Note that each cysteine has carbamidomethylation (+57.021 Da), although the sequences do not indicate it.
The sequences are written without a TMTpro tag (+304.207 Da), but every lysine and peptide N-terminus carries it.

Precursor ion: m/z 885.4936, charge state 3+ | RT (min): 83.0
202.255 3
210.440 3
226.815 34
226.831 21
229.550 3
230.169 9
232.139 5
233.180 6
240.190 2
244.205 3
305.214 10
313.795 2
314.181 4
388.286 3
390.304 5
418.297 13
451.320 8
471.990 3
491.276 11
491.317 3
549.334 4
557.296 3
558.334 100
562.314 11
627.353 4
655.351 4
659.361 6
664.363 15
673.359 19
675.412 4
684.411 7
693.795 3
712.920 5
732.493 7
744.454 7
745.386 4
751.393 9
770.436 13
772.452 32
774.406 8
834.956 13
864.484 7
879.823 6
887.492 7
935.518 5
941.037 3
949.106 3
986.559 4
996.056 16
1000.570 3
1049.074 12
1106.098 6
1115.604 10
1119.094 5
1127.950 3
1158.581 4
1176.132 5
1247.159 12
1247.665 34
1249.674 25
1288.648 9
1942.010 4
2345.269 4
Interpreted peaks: y2 at 232.139, intact tag at 305.214, y3-17 at 314.181, a1 at 390.304, b1 at 418.297, b2 at 549.334, y6 at 558.334, b3 at 664.363, y7 at 673.359, b7-18^2 at 675.412, b7^2 at 684.411, b8^2 at 712.920, b4 at 751.393, b9^2 at 770.436, y8 at 774.406, b10^2 at 834.956, b5 at 864.484, precursor-17^3 at 879.823, y9 at 887.492, b6 at 935.518, b12^2 at 941.037, y10 at 986.559, y17^2 at 996.056, b14^2 at 1049.074, b16^2 at 1106.098, y11 at 1115.604, y19^2 at 1119.094
Hits:
1) LMDSIAKGDEVLTN[+0.9840]GGLVGR | 99%
Modifications: deamidation on N14
Cleavages seen: 16 of 19
Precursor neutral mass: 2653.459 Da
Order not fixed by the main ion series: L17-V18, G19-R20

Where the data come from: Proteins were subjected to digestion with trypsin. Measured on Orbitrap Fusion Lumos.